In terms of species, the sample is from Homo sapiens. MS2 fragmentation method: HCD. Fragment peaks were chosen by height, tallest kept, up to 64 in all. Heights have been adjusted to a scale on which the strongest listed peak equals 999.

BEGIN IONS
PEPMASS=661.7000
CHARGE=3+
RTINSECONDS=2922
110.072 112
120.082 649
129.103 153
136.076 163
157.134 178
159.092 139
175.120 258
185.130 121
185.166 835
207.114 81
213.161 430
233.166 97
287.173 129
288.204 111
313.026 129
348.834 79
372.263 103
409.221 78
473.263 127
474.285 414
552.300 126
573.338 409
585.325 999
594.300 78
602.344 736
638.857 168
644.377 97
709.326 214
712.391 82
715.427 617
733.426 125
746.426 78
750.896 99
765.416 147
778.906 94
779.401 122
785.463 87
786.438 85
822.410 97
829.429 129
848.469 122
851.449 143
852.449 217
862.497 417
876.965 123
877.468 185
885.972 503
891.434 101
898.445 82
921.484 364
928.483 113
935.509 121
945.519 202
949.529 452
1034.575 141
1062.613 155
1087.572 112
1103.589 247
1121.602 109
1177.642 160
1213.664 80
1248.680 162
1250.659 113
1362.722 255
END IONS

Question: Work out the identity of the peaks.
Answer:
110.072 → imm(H)
120.082 → imm(F)
159.092 → imm(W)
175.120 → y1
185.166 → a2
213.161 → b2
288.204 → y2
409.221 → int(LTGH)
474.285 → y3
552.300 → b11-H2O^2
602.344 → y4
715.427 → y5
778.906 → y13^2
779.401 → y13^2 13C
829.429 → y14^2
862.497 → y6
876.965 → y15-H2O^2
877.468 → y15-H2O^2 13C
885.972 → y15^2
921.484 → b9
935.509 → y16^2
949.529 → y7
1034.575 → b10
1062.613 → y8
1103.589 → b11-H2O
1121.602 → b11
1177.642 → y9
1248.680 → y10
1250.659 → b12-H2O
1362.722 → y11

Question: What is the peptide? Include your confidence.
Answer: IVLTGHNADLSFLQWIR (very high, 99%)